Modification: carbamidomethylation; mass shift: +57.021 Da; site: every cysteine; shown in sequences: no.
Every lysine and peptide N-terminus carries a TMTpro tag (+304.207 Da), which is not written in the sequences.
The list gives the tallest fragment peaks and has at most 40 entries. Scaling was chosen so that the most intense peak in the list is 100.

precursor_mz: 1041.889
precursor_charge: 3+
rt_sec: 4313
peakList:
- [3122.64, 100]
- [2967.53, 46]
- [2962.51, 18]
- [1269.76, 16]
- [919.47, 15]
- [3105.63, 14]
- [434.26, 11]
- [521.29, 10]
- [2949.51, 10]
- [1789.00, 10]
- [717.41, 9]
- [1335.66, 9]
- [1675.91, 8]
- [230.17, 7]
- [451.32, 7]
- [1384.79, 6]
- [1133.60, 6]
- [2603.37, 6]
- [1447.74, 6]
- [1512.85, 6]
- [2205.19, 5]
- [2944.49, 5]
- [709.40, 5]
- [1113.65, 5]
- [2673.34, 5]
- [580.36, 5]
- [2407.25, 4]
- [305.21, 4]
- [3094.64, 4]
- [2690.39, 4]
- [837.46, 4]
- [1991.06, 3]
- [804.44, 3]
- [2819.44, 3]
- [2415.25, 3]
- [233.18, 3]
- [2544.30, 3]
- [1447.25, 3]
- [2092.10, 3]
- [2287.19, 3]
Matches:
1) ESPVSDLTSDLYQDKQEEK, confident, 99%
Mods: only the fixed ones
Matched intensity: 44%
Cleavages seen: 16 of 18
Protein: Microtubule-associated protein 1B (Map1b, P15205)
Position in protein: 1435-1453
Organism: Rattus norvegicus
Precursor neutral mass: 3122.645 Da
Peak assignments: y5+ 1269.76; b6+ 919.47; b1+ 434.26; b2+ 521.29; y9+ 1789.00; b4+ 717.41; b10+ 1335.66; y8+ 1675.91; y1+ 451.32; y6+ 1384.79; b8+ 1133.60; y17+ 2603.37; y7+ 1512.85; y13+ 2205.19; y3+ 709.40; b18+ 2673.34; y2+ 580.36; y15+ 2407.25; tag ion 305.21; y18+ 2690.39; y4+ 837.46; y11+ 1991.06; b5+ 804.44; b16+ 2415.25; b17+ 2544.30; y12+ 2092.10; b15+ 2287.19

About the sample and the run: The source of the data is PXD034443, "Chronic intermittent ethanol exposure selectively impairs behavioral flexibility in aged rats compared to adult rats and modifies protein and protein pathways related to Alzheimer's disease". The sample was taken from Rattus norvegicus. Recorded for this sample: material: hippocampus; time: young adult (8 weeks old at start); tmt mix: ethanol gavage and water gavage rats; fraction: 18. Enzyme: trypsin. Instrument = Q Exactive HF.